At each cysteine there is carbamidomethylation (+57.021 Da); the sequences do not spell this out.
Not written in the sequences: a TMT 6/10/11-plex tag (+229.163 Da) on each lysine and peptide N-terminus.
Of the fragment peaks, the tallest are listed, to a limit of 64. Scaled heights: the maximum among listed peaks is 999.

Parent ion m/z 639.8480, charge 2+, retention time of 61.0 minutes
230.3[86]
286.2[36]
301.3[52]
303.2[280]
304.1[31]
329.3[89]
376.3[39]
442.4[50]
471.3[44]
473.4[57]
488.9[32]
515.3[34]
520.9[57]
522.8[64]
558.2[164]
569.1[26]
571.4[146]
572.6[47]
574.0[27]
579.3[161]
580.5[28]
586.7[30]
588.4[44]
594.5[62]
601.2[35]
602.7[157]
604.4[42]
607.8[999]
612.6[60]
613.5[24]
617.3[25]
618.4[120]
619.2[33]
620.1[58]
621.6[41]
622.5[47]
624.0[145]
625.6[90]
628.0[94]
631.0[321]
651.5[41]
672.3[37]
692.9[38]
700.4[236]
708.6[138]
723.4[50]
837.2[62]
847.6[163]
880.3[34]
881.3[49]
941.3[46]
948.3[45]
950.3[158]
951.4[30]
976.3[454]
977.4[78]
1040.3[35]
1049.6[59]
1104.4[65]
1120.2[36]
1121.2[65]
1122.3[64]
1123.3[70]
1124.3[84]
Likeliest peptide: VLEEFEQR
Confidence: 99%
Monoisotopic mass: 1277.6819 Da | Precursor mass error: -0.3 ppm | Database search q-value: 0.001 | From protein: Protein Jade-1 (JADE1, Q6IE81) | Location: 174-181 | Precursor neutral mass: 1277.681 Da | Residues whose order the peaks leave open: Q7-R8
Marked peaks: 286.2: y2-NH3, 301.3: a1, 303.2: y2, 329.3: b1, 442.4: b2, 571.4: b3, 572.6: b3+i, 579.3: y4, 580.5: y4+i, 631.0: parent-H2O^2, 700.4: b4, 708.6: y5, 847.6: b5, 950.3: y7, 951.4: y7+i, 976.3: b6, 977.4: b6+i

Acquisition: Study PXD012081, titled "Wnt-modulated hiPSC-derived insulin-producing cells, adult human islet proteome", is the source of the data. Sample organism: Homo sapiens. The sample: run type: fraction series; material: hiPSC-derived pancreatic endocrine cells and adult pancreatic islets (mixed in TMT pool); extract: basic pH reversed-phase peptide fraction. Cleaved with trypsin. For these measurements the instrument was Orbitrap Fusion and fragmentation was done by CID. Fragment tolerance: 0.5 m/z.